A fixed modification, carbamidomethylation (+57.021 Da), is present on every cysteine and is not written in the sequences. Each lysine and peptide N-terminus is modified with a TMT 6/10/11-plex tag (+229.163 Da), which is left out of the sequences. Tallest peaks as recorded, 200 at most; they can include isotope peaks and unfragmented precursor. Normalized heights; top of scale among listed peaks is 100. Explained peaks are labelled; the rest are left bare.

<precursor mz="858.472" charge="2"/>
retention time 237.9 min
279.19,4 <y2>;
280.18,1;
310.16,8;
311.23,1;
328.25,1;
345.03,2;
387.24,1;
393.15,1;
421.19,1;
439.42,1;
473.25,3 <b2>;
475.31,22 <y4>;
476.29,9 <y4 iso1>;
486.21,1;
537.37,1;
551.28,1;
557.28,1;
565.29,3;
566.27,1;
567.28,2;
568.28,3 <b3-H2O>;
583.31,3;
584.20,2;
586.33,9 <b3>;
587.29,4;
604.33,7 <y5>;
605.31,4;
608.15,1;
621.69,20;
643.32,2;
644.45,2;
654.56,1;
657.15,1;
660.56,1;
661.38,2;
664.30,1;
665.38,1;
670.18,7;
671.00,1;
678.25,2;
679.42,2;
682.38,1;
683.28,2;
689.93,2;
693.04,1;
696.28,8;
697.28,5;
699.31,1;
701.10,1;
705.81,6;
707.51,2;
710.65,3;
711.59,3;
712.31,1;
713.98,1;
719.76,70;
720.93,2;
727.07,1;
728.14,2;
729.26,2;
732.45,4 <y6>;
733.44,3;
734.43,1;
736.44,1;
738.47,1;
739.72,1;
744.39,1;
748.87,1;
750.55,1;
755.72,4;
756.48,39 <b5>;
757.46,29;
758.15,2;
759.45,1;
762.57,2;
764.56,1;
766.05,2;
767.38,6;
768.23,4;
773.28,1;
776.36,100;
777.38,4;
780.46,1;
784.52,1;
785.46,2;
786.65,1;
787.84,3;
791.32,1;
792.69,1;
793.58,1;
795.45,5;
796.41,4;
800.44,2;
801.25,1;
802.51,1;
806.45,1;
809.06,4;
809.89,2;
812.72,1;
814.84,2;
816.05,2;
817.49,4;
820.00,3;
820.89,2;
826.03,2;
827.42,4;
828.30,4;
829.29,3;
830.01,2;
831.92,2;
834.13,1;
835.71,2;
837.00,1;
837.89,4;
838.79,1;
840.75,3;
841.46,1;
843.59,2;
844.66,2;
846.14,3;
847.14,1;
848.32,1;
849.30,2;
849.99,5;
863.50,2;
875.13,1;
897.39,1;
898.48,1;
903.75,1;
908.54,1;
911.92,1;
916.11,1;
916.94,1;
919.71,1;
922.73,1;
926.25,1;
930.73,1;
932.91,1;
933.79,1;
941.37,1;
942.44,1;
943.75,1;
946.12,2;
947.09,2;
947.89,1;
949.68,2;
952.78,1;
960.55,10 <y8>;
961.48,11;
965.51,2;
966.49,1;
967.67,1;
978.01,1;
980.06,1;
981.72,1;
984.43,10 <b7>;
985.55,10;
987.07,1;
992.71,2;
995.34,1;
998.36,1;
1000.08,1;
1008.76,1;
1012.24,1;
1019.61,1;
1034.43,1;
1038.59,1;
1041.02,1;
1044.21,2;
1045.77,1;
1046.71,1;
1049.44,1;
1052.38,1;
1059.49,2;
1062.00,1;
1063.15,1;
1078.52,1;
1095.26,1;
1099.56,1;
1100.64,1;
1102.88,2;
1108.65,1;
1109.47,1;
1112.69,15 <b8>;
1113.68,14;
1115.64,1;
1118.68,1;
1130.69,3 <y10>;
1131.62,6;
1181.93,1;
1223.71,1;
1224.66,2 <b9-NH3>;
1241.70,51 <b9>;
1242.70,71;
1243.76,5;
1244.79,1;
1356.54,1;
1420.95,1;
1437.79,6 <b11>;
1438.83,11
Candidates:
- DQIGIVEQEPVLF (0.99)
Theoretical neutral mass: 1714.9344 Da | Matched intensity: 23% | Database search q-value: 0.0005 | Precursor neutral mass: 1714.929 Da | Specificity: one end was not made by the enzyme

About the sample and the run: Species of origin: Rattus norvegicus. Experimental condition: strain: Han Wistar (RjHan:WI); time: 12 weeks on diet; diet: CDAA and CSAA animals mixed in one TMT plex. The protease used was trypsin. The measurements used Orbitrap Fusion Lumos as the mass spectrometer and CID for fragmentation. The fragment scans are low resolution (about ±0.5 m/z).